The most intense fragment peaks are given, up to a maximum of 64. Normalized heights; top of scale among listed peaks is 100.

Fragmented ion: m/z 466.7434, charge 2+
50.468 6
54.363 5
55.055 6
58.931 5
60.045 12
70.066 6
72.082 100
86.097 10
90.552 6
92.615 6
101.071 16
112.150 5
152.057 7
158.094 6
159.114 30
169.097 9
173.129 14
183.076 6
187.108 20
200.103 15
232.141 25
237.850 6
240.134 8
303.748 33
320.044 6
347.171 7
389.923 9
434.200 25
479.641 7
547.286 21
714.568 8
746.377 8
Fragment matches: 232.141 is y2; 347.171 is y3; 434.200 is y4; 547.286 is y5; 746.377 is y7; 187.108 is b2; 158.094 is y1-NH3; 169.097 is b2-H2O; 240.134 is b3-H2O; 159.114 is a2; 200.103 is AQ internal; 60.045 is imm. S; 72.082 is imm. V; 86.097 is imm. L/I; 101.071 is imm. Q
Suggested sequence: VSAQLSDGR
Estimated confidence: almost certain, 99%
Alternative assignments: -
Theoretical neutral mass: 931.4723 Da
Bond coverage: 5 of 8
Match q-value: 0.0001
Taxon: Fructobacillus tropaeoli
Measured neutral mass: 931.472 Da

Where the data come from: Sample organism: Fructobacillus tropaeoli. Conditions of this sample: strain: CRL 2034; material: cell-free extract; medium: MRSf; time: 24 h growth; extract: size-exclusion chromatography selenium peak fraction, trypsin digest. Digested with trypsin. The instrument in this experiment was Q Exactive HF; ions were fragmented by HCD.